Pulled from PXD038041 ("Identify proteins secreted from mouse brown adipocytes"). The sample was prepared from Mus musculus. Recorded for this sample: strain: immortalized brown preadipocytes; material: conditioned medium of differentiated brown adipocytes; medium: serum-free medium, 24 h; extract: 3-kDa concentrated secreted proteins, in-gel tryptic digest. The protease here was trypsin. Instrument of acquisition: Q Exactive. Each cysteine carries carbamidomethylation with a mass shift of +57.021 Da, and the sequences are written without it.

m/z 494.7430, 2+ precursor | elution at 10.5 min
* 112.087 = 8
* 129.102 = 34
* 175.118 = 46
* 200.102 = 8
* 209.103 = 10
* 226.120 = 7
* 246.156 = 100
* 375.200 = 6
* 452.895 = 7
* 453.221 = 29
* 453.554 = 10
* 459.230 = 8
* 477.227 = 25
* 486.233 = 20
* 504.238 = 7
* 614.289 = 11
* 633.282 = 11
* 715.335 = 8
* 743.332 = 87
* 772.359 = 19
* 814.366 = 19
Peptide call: AQREEEAR
ID confidence: 99%
Modifications: none
Monoisotopic mass: 987.4734 Da
Precursor error: -1.9 ppm
Intensity explained: 74%
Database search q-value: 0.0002
Species: Mus musculus
Peak identities: 112.087 immonium R-NH3, 175.118 y1+, 200.102 b2+, 246.156 y2+, 375.200 y3+, 459.230 y7++, 486.233 precursor-NH3++, 504.238 y4+, 614.289 b5+, 633.282 y5+, 715.335 a6+, 743.332 b6+, 772.359 y6-NH3+, 814.366 b7+